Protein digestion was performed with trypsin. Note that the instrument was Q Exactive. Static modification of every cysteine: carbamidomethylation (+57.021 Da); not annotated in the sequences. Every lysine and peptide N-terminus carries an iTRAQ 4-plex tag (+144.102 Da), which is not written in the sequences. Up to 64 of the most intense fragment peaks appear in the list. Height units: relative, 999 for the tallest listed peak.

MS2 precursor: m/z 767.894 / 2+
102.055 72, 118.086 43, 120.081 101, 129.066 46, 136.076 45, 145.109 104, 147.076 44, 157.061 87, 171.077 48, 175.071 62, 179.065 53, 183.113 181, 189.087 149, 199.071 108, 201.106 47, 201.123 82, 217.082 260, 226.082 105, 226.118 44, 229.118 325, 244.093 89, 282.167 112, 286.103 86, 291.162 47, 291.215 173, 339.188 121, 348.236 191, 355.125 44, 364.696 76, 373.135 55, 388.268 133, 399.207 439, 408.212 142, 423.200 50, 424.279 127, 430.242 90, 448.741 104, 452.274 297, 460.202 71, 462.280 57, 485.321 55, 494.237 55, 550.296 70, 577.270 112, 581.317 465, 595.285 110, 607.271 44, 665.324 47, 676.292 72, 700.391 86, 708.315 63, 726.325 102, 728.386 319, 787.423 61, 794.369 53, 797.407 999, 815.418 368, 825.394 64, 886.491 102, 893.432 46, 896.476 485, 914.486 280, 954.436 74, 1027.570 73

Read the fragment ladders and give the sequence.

For precursor m/z 767.894 and charge 2+: neutral mass 1533.773 Da.

b series read N-terminus first; origin at a proton (1.007):
b1 282.167: +281.160 = H with the terminal +144.10
b2 339.188: +57.021 = G
b3 452.274: +113.086 = L/I
b4 581.317: +129.043 = E
b5 728.386: +147.069 = F
b6 815.418: +87.032 = S
b7 914.486: +99.068 = V
b8 1027.570: +113.084 = L/I
Remaining mass between the last b ion and MH+ - H2O: 489.20 = an unread stretch

The steps fix HGLEFSVL(489.20 Da), where a mass stands for residues that they leave open. I and L are not distinguished.

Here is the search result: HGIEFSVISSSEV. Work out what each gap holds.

- SSSEV: calculated 489.207, observed 489.20
The whole peptide comes to 1533.780 Da, against 1533.773 measured.

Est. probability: 0.99
Fragment matches: imm E = 102.055; y1 = 118.086; imm F = 120.081; cleaved tag = 145.109; int(SS-CO) = 147.076; int(SS-H2O) = 157.061; int(SS) = 175.071; int(IS-H2O) = 183.113; int(SE-CO) = 189.087; int(SE-H2O) = 199.071; int(IS) = 201.123; int(SE) = 217.082; y2-H2O = 229.118; b1 = 282.167; b2 = 339.188; b6-H2O^2 = 399.207; b6^2 = 408.212; a3 = 424.279; b7-H2O^2 = 448.741; b3 = 452.274; b4 = 581.317; a5 = 700.391; b5 = 728.386; a6 = 787.423; b6-H2O = 797.407; b6 = 815.418; a7 = 886.491; b7-H2O = 896.476; b7 = 914.486; b8 = 1027.570